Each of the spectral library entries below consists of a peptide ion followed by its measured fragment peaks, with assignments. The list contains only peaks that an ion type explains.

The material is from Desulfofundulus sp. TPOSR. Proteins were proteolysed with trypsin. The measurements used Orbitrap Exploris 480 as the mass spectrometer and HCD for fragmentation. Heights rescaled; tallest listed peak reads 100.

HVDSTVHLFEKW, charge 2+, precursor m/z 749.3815
{110.072, 95} immonium H
{120.081, 12} immonium F
{209.141, 100} a2
{237.136, 90} b2
{333.194, 36} y2
{352.162, 14} b3
{388.690, 33} b7++
{445.233, 37} b8++
{462.238, 14} y3
{518.766, 20} b9++
{540.241, 16} b5
{583.289, 62} b10++
{609.305, 24} y4
{621.298, 14} b6-H2O
{639.311, 26} b6
{647.336, 59} b11++
{740.376, 19} parent-H2O++
{776.375, 32} b7
{859.447, 19} y6
{889.460, 32} b8
{1036.524, 23} b9
{1146.596, 14} y9
{1165.580, 33} b10
{1261.624, 86} y10
{1360.693, 24} y11
Match probability: 99%

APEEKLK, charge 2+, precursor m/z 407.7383
{129.103, 30} y1-H2O
{130.087, 6} y1-NH3
{141.103, 16} a2
{147.114, 9} y1
{169.098, 9} b2
{199.110, 4} internal-PE-CO
{227.106, 4} internal-PE
{260.199, 3} y2
{314.690, 4} y5-H2O++
{356.147, 3} internal-PEE
{363.216, 20} y6-H2O++
{372.221, 100} y6++
{484.244, 4} internal-PEEK
{500.278, 3} internal-EEKL
{517.340, 12} y4
{597.327, 4} internal-PEEKL
{646.381, 30} y5
{743.435, 17} y6
Match probability: 99%

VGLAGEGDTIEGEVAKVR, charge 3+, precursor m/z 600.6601
{102.056, 9} immonium E
{129.103, 9} a2
{143.119, 15} internal-GL-CO
{157.098, 18} b2
{157.134, 10} internal-LA-CO
{171.114, 13} internal-GL
{175.120, 14} y1
{185.129, 7} internal-LA
{187.072, 11} internal-GE
{242.151, 10} internal-GLA
{270.183, 35} b3
{274.106, 7} internal-GDT
{274.189, 8} y2
{313.224, 9} a4
{341.224, 6} b4
{359.120, 6} internal-GEGD
{402.284, 8} y3
{473.321, 22} y4
{551.318, 15} y10++
{572.392, 17} y5
{608.835, 10} y11++
{637.345, 38} y12++
{692.867, 7} y13-H2O++
{701.867, 16} y13++
{721.372, 12} y14-H2O++
{730.377, 90} y14++
{756.886, 9} y15-H2O++
{758.456, 63} y7
{765.896, 100} y15++
{822.440, 8} y16++
{850.949, 32} y17++
{887.500, 88} y8
{1000.585, 27} y9
{1101.628, 18} y10
{1216.659, 7} y11
{1273.686, 15} y12
Match probability: 99%